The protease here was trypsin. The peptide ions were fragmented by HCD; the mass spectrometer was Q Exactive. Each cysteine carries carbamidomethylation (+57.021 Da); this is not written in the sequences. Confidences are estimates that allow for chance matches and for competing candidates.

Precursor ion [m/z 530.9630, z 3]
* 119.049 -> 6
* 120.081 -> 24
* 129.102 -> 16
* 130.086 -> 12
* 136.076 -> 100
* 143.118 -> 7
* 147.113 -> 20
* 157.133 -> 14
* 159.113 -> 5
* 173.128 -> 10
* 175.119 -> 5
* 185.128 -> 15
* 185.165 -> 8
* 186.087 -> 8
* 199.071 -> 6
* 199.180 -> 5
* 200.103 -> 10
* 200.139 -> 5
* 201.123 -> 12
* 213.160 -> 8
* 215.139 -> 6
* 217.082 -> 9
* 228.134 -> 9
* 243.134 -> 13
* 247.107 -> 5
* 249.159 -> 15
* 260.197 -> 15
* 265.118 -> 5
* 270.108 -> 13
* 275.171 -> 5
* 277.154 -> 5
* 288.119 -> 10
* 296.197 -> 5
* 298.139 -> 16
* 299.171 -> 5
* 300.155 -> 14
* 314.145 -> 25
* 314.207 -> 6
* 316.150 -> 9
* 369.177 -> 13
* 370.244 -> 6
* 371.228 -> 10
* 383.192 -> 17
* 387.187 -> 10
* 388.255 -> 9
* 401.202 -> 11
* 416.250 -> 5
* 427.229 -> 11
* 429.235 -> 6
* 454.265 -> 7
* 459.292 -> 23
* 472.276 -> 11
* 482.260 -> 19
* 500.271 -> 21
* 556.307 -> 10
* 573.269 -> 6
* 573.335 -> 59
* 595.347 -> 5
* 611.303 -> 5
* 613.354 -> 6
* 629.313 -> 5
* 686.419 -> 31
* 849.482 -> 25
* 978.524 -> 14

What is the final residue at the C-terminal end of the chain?
Lysine, symbol K.

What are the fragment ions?
* 136.076 = imm. Y
* 573.335 = y5
* 686.419 = y6
* 849.482 = y7
* 314.145 = int(NAQ)
* 459.292 = y4
* 500.271 = b5
* 147.113 = y1
* 482.260 = b5-H2O
* 383.192 = b4-H2O
* 129.102 = y1-H2O
* 298.139 = int(DTV-H2O)
* 249.159 = int(YL-CO)
* 260.197 = y2
* 185.128 = b2
* 157.133 = a2
* 978.524 = y8
* 300.155 = b3
* 270.108 = int(ADT-H2O)
* 243.134 = int(IE)
* 130.086 = y1-NH3
* 201.123 = int(TV)
* 427.229 = int(LNAQ)
* 401.202 = b4
* 472.276 = a5
* 200.103 = int(AQ)
* 173.128 = int(TV-CO)
* 288.119 = int(ADT)
* 371.228 = y3-NH3
* 387.187 = int(ADTV)
* 556.307 = y5-NH3
* 217.082 = int(DT)
* 316.150 = int(DTV)
* 228.134 = int(LN)
* 388.255 = y3
* 185.165 = int(VI-CO)
* 213.160 = int(VI)
* 186.087 = int(NA)
* 215.139 = int(IE-CO)
* 613.354 = b6
* 370.244 = y3-H2O
* 429.235 = int(DTVI)
* 314.207 = int(TVI)
* 199.071 = int(DT-H2O)
* 200.139 = int(LN-CO)
* 277.154 = int(YL)
* 595.347 = b6-H2O
* 299.171 = int(LNA)
* 296.197 = int(TVI-H2O)

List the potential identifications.
#1 LADTVIEYLNAQIK, 99%

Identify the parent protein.
Uroporphyrinogen decarboxylase (hemE, B6ENB7), residues 185 to 198.